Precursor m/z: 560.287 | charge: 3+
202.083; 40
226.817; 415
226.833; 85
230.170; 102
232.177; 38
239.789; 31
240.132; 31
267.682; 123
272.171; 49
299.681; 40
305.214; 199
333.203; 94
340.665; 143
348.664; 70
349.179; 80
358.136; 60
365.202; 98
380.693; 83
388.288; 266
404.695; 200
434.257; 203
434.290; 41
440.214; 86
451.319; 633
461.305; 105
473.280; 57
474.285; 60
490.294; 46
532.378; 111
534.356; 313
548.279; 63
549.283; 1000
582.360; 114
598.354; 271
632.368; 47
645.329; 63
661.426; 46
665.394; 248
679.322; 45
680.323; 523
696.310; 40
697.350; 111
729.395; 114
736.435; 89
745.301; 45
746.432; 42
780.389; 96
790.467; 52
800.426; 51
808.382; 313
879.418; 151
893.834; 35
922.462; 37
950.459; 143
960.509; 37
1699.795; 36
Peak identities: y1 at 451.319, y2 at 598.354, y2^2+ at 299.681, y3 at 729.395, y3^2+ at 365.202, y4 at 800.426, b1 at 434.257, b2 at 549.283, b3 at 680.323, b4 at 808.382, b5 at 879.418, b6 at 950.459, y1-17 at 434.290, y2-64 at 534.356, y2-64^2+ at 267.682, y3-64 at 665.394, y3-64^2+ at 333.203, y4-64 at 736.435, a4 at 780.389, a6 at 922.462, whole tag at 305.214
Candidates, best first:
1. (tmtpro)-EDMQAAMM(ox)K(tmtpro) - 95%
Calculated monoisotopic mass: 1677.8385 Da
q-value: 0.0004
From protein: Peptidyl-prolyl cis-trans isomerase (fkpA, Q6MK44)
Protein's organism: Bdellovibrio bacteriovorus

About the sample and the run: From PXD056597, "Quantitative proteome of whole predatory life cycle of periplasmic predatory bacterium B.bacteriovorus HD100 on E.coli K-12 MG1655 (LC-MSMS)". The biological source of the sample is Bdellovibrio bacteriovorus HD100. Peptides were generated by digestion with trypsin. Analysis was carried out on Orbitrap Fusion Lumos.